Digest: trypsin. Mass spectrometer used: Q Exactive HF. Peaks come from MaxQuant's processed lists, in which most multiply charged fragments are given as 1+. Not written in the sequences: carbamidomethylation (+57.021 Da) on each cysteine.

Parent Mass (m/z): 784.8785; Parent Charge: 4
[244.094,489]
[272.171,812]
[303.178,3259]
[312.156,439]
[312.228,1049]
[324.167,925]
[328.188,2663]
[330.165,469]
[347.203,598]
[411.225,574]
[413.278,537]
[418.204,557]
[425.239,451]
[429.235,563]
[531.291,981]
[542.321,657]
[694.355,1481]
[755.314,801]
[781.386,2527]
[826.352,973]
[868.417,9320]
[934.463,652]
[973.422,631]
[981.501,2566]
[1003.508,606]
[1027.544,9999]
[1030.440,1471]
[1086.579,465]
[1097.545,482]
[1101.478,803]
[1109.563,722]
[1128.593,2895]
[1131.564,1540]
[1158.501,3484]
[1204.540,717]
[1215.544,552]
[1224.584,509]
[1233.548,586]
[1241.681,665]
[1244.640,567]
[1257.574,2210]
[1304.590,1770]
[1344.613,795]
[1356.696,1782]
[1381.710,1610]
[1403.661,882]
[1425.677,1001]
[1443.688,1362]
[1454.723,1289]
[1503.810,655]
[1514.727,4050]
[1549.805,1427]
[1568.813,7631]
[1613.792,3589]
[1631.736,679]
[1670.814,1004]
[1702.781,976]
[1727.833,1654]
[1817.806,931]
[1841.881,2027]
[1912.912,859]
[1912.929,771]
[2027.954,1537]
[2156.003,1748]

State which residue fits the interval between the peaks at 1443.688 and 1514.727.
A difference of 71.039 is observed; it matches alanine (A), residue mass 71.037.

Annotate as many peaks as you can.
internal DQ (244.094); y2 (303.178); internal IVD (328.188); y3 (418.204); y4 (531.291); y5 (694.355); y6 (781.386); y7 (868.417); b9 (934.463); y8 (981.501); y9 (1109.563); y10 (1224.584); b13 (1344.613); b14-H2O (1425.677); b14 (1443.688); b15 (1514.727); b16 (1613.792); b17 (1670.814); b18 (1727.833); b19 (1841.881); b20 (1912.912); b21 (2027.954); b22 (2156.003)

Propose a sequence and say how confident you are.
1. LPHDGSIVDEHGSVAVGGNADQISSYLDQR (0.99)

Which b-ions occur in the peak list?
b9, b13, b14, b15, b16, b17, b18, b19, b20, b21 and b22.

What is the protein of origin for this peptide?
Proteasome subunit alpha (prcA, A0ABY3ZA89), residues 140 to 169.

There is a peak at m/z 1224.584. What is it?
m/z 1224.584 is assigned as y10, that is, the last 10 residues (DQISSYLDQR), charge 1+.